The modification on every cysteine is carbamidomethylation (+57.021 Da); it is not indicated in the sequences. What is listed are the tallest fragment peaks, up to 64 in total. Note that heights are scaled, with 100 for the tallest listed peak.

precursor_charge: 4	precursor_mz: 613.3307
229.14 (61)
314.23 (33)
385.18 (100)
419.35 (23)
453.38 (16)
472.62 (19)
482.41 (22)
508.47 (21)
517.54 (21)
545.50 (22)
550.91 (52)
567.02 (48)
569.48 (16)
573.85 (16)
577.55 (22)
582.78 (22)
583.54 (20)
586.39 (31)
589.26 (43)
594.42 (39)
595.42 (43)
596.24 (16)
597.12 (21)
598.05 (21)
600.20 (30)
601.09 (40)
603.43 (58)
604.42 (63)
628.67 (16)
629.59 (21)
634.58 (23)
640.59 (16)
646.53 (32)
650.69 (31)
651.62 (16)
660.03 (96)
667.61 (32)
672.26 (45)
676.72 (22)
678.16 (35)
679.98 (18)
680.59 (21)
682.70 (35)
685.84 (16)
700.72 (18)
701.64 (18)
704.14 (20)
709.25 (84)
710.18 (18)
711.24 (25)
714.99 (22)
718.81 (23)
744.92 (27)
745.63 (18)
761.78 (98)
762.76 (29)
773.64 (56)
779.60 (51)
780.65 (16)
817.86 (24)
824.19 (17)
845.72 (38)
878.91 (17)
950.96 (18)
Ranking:
* GLHVAVVGATGAVGQQMLKTLEDR	99%
Elemental formula: C105H180N32O33S
Precursor mass error: -7.1 ppm
Matched intensity: 22%
Bond coverage: 9 of 23
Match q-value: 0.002
Stretches of unproven order: G1-A9, Q15-L18, K19-T20, E22-R24
Fragment assignments:
229.14 (61) <?>
314.23 (33) <?>
385.18 (100) <?>
419.35 (23) <y3>
453.38 (16) <b10 2+>
472.62 (19) <?>
482.41 (22) <?>
508.47 (21) <b12-H2O 2+>
517.54 (21) <b12 2+>
545.50 (22) <?>
550.91 (52) <?>
567.02 (48) <b13 2+>
569.48 (16) <?>
573.85 (16) <?>
577.55 (22) <?>
582.78 (22) <?>
583.54 (20) <?>
586.39 (31) <?>
589.26 (43) <?>
594.42 (39) <?>
595.42 (43) <b14 2+>
596.24 (16) <?>
597.12 (21) <?>
598.05 (21) <?>
600.20 (30) <?>
601.09 (40) <?>
603.43 (58) <?>
604.42 (63) <?>
628.67 (16) <?>
629.59 (21) <?>
634.58 (23) <?>
640.59 (16) <b20 3+>
646.53 (32) <?>
650.69 (31) <?>
651.62 (16) <?>
660.03 (96) <?>
667.61 (32) <?>
672.26 (45) <?>
676.72 (22) <?>
678.16 (35) <b21 3+>
679.98 (18) <?>
680.59 (21) <?>
682.70 (35) <?>
685.84 (16) <?>
700.72 (18) <?>
701.64 (18) <?>
704.14 (20) <?>
709.25 (84) <y12 2+>
710.18 (18) <?>
711.24 (25) <?>
714.99 (22) <?>
718.81 (23) <?>
744.92 (27) <y13 2+>
745.63 (18) <?>
761.78 (98) <?>
762.76 (29) <?>
773.64 (56) <y14 2+>
779.60 (51) <?>
780.65 (16) <?>
817.86 (24) <?>
824.19 (17) <y15 2+>
845.72 (38) <b18 2+>
878.91 (17) <?>
950.96 (18) <?>

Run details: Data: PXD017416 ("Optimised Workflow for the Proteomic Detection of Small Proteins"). The sample was taken from Bacillus subtilis subsp. subtilis str. 168. The protein sample was treated with trypsin for digestion. MS/MS fragmentation: CID. Low-resolution MS/MS; allow 0.5 m/z on fragment masses.